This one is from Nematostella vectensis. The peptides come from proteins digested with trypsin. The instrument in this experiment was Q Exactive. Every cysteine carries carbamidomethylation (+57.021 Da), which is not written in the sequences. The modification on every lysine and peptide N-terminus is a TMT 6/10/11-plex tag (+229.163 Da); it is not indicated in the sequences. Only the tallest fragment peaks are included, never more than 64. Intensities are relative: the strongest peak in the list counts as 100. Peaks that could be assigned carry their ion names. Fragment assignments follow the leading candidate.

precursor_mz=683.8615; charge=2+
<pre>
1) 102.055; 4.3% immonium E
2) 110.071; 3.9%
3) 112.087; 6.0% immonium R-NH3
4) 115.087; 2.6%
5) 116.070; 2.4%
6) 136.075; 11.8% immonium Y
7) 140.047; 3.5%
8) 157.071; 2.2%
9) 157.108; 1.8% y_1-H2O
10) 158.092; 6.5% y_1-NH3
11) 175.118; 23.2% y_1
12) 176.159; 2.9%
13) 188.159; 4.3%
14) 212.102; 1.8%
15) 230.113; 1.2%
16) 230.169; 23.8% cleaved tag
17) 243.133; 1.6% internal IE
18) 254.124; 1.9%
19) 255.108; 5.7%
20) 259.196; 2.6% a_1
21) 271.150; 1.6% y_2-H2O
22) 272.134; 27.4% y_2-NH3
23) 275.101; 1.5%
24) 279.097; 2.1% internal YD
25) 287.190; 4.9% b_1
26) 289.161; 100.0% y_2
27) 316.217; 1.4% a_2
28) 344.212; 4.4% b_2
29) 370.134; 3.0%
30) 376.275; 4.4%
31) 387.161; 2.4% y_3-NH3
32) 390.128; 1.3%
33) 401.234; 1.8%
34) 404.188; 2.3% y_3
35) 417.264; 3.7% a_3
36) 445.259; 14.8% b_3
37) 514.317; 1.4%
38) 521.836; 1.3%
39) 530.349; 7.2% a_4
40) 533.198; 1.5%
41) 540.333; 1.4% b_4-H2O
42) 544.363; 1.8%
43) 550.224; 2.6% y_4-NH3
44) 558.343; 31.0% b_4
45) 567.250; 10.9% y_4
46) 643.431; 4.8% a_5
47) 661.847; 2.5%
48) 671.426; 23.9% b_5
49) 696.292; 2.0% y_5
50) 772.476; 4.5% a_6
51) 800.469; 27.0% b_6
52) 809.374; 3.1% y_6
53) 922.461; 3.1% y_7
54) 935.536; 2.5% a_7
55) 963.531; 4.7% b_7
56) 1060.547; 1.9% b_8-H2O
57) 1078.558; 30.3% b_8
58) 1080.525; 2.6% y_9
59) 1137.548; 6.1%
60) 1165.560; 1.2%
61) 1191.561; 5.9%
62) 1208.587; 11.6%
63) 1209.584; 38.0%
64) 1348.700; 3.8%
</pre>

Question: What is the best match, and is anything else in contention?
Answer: GGTLIEYDNR
Reliability: 99%

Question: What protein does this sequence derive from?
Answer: UTP--glucose-1-phosphate uridylyltransferase (NEMVEDRAFT_v1g178554, A7RIW3), residues 284 to 293.

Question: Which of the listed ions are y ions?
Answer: y1, y2, y3, y4, y5, y6, y7 and y9.